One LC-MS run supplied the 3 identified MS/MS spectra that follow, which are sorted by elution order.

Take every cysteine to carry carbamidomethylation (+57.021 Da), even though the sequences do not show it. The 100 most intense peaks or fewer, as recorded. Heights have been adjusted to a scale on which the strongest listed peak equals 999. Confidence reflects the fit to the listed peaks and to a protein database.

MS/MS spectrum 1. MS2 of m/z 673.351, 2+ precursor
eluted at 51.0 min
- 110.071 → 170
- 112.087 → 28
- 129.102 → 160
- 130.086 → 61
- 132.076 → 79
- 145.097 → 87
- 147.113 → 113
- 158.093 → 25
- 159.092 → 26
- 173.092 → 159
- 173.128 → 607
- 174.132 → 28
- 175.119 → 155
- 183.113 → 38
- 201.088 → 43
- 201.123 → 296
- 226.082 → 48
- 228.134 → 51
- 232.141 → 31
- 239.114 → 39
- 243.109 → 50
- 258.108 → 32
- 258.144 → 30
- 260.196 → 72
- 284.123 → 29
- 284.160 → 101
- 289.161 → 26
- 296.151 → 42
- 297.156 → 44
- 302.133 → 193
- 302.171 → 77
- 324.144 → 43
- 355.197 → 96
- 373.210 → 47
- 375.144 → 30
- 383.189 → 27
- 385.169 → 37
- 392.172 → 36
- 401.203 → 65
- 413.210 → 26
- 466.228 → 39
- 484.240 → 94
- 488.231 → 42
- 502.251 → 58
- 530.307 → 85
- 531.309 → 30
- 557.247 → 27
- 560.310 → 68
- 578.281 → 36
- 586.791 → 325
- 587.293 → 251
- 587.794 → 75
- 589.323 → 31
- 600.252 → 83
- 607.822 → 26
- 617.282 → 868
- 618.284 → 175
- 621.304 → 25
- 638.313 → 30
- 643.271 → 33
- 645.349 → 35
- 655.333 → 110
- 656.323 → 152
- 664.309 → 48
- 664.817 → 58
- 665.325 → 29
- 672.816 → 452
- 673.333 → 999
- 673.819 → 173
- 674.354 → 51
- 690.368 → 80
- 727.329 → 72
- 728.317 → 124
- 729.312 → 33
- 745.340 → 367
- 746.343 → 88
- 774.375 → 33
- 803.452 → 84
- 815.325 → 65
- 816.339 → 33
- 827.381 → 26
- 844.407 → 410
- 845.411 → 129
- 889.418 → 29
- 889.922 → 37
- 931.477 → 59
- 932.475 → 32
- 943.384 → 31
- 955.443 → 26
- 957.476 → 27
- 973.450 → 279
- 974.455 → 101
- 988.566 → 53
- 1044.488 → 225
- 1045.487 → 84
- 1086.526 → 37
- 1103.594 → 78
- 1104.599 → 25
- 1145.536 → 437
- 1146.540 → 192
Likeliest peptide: NQDGKITAEELK
Assignment confidence: 90%
Competing matches: nothing close
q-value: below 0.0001
Taxon: Mus musculus
Precursor neutral mass: 1344.687 Da
Peak labels:
m/z 129.102: y1-H2O
m/z 130.086: y1-NH3
m/z 147.113: y1
m/z 226.082: b2-NH3
m/z 243.109: b2
m/z 260.196: y2
m/z 589.323: y5
m/z 607.822: y11-NH3 2+
m/z 690.368: y6
m/z 803.452: y7
m/z 988.566: y9
m/z 1103.594: y10
m/z 1104.599: y10 13C
Looks chimeric with: TVTAEVQPQCGR [z=2] - y1 175.119, b2 201.123, y2 232.141, b3 302.171, b4 373.210, y3 392.172, b5 502.251, y5 617.282, y6 745.340, y7 844.407, y8 973.450, y9 1044.488, y10 1145.536

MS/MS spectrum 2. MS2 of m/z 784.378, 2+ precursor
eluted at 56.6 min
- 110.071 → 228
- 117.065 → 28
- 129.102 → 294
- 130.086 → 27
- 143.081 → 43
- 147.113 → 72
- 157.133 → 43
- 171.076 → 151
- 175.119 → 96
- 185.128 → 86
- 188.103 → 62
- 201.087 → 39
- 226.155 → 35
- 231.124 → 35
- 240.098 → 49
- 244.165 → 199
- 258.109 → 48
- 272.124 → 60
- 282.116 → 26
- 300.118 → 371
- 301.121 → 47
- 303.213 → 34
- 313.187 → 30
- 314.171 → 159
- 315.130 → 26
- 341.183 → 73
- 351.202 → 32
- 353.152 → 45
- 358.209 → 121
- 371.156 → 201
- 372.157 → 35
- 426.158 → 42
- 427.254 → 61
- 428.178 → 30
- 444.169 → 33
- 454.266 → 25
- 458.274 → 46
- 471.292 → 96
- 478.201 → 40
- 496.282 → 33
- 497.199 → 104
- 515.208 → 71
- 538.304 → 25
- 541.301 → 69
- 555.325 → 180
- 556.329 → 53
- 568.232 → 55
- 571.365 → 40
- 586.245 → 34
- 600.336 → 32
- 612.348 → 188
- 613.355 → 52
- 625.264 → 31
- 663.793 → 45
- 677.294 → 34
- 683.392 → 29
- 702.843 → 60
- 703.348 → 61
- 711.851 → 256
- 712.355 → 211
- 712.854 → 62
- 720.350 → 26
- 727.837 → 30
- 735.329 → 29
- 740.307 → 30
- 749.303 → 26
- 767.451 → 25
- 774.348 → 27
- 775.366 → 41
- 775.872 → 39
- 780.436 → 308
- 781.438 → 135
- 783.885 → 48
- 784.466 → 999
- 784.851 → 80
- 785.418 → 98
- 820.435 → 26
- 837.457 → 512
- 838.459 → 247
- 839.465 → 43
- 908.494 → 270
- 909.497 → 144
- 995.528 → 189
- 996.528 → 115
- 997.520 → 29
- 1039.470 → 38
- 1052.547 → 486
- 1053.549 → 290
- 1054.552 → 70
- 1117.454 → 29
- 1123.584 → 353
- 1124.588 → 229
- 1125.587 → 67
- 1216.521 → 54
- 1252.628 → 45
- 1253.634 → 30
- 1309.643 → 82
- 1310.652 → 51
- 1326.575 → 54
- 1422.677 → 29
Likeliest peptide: IKTADHQYMEGFK
Assignment confidence: 90%
Competing matches: nothing close
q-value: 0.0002
Taxon: Mus musculus
Precursor neutral mass: 1566.741 Da
Peak labels:
m/z 110.071: Imm-H
m/z 129.102: y1-H2O
m/z 130.086: y1-NH3
m/z 147.113: y1
m/z 351.202: y3
m/z 663.793: y11 2+
m/z 727.837: y12 2+
m/z 774.348: y6
m/z 775.366: precursor-H2O 2+
m/z 775.872: precursor-H2O 2+ 13C
m/z 1039.470: y8
m/z 1326.575: y11

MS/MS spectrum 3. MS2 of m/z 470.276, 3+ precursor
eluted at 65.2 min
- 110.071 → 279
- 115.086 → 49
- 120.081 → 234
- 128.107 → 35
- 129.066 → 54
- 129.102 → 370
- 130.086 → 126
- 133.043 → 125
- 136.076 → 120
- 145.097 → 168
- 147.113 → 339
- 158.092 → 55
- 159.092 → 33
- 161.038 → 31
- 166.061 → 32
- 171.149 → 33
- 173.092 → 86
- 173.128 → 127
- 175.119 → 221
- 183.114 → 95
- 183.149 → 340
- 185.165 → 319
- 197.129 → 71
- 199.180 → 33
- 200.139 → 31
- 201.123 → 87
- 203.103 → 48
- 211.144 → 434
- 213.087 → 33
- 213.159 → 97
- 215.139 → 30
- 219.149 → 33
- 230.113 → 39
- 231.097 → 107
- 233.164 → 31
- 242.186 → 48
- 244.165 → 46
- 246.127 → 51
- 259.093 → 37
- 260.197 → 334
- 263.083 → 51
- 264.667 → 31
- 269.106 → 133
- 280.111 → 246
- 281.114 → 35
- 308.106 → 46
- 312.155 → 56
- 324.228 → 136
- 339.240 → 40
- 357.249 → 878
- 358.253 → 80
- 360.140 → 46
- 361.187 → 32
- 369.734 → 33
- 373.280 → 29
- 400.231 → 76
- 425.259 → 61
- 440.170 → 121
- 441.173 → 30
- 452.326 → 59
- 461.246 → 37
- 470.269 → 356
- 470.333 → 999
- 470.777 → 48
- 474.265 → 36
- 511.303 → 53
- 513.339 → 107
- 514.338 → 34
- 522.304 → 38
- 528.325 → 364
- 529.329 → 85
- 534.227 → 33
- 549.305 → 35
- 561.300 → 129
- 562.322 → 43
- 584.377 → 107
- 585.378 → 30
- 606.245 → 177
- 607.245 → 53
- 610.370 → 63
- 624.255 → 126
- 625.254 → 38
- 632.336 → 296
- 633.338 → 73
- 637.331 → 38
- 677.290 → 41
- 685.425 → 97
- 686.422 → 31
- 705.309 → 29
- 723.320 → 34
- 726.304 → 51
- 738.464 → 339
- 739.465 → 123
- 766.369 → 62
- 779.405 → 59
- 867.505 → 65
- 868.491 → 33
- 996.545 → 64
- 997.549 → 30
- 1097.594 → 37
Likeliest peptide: LVVTEEPIPQRK
Assignment confidence: 99%
Competing matches: nothing close
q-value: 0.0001
Taxon: Mus musculus
Precursor neutral mass: 1407.806 Da
Peak labels:
m/z 129.102: y1-H2O
m/z 130.086: y1-NH3
m/z 147.113: y1
m/z 185.165: a2
m/z 213.159: b2
m/z 264.667: y4 2+
m/z 369.734: y6 2+
m/z 511.303: y4-NH3
m/z 528.325: y4
m/z 529.329: y4 13C
m/z 549.305: y9 2+
m/z 738.464: y6
m/z 739.465: y6 13C
m/z 867.505: y7
m/z 996.545: y8
m/z 997.549: y8 13C
m/z 1097.594: y9
Looks chimeric with: MHGGGPSVTAGVPLK [z=3] - y2 260.197, b2 269.106, y3 357.249, b5 440.170, y5 513.339, y6 584.377, b7 624.255, y7 685.425, b8 723.320

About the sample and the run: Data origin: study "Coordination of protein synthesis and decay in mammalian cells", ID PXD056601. Sample species: Mus musculus. Digestion protease: trypsin. Precursors were fragmented using HCD; instrument: Orbitrap Exploris 480.